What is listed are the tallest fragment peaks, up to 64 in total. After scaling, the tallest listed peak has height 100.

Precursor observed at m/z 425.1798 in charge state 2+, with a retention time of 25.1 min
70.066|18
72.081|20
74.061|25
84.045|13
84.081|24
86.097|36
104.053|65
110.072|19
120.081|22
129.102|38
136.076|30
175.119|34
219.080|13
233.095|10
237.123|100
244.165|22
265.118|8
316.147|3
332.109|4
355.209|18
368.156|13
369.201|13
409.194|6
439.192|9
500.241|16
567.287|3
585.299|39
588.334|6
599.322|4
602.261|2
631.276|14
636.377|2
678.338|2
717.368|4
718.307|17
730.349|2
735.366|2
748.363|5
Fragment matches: {"imm M": 104.053, "y1+": 175.119, "imm H": 110.072, "y6+": 718.307, "y4+": 500.241, "y5+": 631.276, "y3+": 369.201, "b2+": 219.080, "b3-H2O+": 332.109, "y5++": 316.147}
Rank 1: MSMMGHR
Confidence in the match: 99%
Other possibilities: none close
Theoretical neutral mass: 848.3455 Da
Error: -0.6 ppm
Bond coverage: 5 of 6
Organism: Mus musculus
Order taken from the database: G5-H6

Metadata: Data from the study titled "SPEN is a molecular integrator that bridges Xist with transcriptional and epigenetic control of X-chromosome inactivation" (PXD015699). Source organism: Mus musculus. Sample conditions: material: nuclear extract; extract: GFP-trap immunoprecipitate. Enzyme used for proteolysis: trypsin. Spectra were recorded on Q Exactive HF-X using HCD fragmentation.